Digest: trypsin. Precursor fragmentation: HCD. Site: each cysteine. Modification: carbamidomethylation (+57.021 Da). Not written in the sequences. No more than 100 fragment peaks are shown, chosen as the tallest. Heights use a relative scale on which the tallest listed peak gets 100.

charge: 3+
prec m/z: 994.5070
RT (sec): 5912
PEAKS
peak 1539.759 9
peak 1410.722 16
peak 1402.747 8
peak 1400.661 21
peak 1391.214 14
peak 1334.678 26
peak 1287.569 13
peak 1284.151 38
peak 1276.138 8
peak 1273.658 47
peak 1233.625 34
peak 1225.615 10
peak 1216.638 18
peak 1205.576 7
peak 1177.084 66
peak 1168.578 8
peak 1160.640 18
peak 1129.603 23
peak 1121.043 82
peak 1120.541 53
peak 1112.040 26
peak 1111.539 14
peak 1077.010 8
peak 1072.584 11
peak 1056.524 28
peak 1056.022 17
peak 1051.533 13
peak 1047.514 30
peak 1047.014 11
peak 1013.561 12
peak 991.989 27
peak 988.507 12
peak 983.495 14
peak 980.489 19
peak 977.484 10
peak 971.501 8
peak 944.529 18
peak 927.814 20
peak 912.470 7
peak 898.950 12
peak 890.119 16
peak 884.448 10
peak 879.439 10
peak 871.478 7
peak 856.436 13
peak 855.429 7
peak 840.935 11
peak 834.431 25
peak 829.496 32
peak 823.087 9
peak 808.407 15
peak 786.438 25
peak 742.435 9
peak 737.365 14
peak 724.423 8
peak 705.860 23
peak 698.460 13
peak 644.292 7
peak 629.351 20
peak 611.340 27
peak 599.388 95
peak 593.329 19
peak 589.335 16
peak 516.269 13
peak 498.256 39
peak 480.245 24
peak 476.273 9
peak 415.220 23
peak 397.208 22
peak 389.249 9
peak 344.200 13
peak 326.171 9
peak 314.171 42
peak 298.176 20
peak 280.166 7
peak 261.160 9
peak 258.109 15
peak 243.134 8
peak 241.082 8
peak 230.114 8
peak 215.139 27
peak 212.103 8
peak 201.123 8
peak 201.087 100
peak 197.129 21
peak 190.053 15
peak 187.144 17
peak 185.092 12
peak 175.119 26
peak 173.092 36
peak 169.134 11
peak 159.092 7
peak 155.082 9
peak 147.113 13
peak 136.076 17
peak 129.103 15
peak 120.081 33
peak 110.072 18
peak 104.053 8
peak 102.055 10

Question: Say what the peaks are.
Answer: 175.12: y1 +R | 389.25: y3 +LT | 599.39: y5 +PI | 698.46: y6 +V | 829.50: y7 +M | 944.53: y8 +D | 1072.58: y9 +Q | 1129.60: y10 +G | 1216.64: y11 +S | 1273.66: y12 +G | 1410.72: y13 +H | 705.86: y13²⁺ | 1539.76: y14 +E | 834.43: y15²⁺ +K | 898.95: y16²⁺ +E | 991.99: y17²⁺ +W | 1056.02: y18²⁺ +Q | 1120.54: y19²⁺ +E | 1177.08: y20²⁺ +L | 1233.63: y21²⁺ +L | 1284.15: y22²⁺ +T | 1334.68: y23²⁺ +T | 890.12: y23³⁺ | 1391.21: y24²⁺ +L | 927.81: y24³⁺ | 201.09: b2 +AE | 314.17: b3 +L | 415.22: b4 +T | 516.27: b5 +T | 629.35: b6 +L | 742.44: b7 +L | 871.48: b8 +E | 1077.01: b19²⁺ | 1047.01: y18-H2O²⁺ | 1047.51: y18-NH3²⁺ | 1111.54: y19-H2O²⁺ | 397.21: b4-H2O | 498.26: b5-H2O | 611.34: b6-H2O | 724.42: b7-H2O | 1168.58: b10-NH3 | 173.09: a2 | 988.51: parent-H2O³⁺ | 169.13: int. VP-CO | 187.14: int. LT-CO | 197.13: int. VP | 215.14: int. LT | 230.11: int. EQ-CO | 243.13: int. EL | 258.11: int. EQ | 102.06: imm(E) | 104.05: imm(M) | 110.07: imm(H) | 159.09: imm(W) | 1056.52: y18²⁺ M+1 | 1112.04: y19-H2O²⁺ M+1 | 1121.04: y19²⁺ M+1

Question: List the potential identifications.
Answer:
1) AELTTLLEQWEKEHGSGQDMVPILTR (confidence 99%)